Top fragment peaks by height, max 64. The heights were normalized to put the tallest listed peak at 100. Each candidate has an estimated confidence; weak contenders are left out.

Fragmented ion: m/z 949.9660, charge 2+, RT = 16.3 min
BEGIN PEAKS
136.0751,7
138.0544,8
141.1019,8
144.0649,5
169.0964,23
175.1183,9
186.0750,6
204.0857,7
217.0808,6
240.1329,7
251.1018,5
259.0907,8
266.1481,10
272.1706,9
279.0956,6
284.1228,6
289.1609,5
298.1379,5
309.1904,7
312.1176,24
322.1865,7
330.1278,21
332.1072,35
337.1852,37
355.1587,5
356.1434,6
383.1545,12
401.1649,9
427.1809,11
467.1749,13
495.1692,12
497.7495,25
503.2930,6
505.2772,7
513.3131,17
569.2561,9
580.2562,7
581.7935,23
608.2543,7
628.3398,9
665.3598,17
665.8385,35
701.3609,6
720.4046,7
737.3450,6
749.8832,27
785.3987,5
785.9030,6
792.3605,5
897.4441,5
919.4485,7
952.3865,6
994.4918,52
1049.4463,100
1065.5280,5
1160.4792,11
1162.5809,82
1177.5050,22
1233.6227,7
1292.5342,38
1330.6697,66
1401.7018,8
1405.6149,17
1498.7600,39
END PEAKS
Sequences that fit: {"EEAAPAPAPAPGPDDAGLPR": "almost certain"}
Modified residues: none
Elemental formula: C82H127N23O29
Precursor mass error: +0.2 ppm
Intensity explained: 60%
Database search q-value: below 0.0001
What each peak is: internal-AP-28 (141.10); internal-AP (169.10); y1 (175.12); internal-AAP (240.13); b2 (259.09); internal-PAP (266.15); y2 (272.17); b3-18 (312.12); b3 (330.13); internal-APAP (337.19); b4-18 (383.15); b4 (401.16); y10^2 (497.75); internal-PAPAPA (505.28); y5 (513.31); b6 (569.26); y12^2 (581.79); y6 (628.34); y14^2 (665.84); y15^2 (701.36); b8 (737.35); y16^2 (749.88); y17^2 (785.40); y17^2+i (785.90); y9 (897.44); y10 (994.49); y11 (1065.53); y12 (1162.58); y13 (1233.62); y14 (1330.67); y15 (1401.70); y16 (1498.76)

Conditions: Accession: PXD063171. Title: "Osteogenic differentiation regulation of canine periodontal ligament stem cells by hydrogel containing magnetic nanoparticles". Taxonomy: Canis lupus lupus. Conditions of this sample: material: periodontal ligament stem cells. The proteins underwent trypsin digestion. Spectra were acquired on Q Exactive.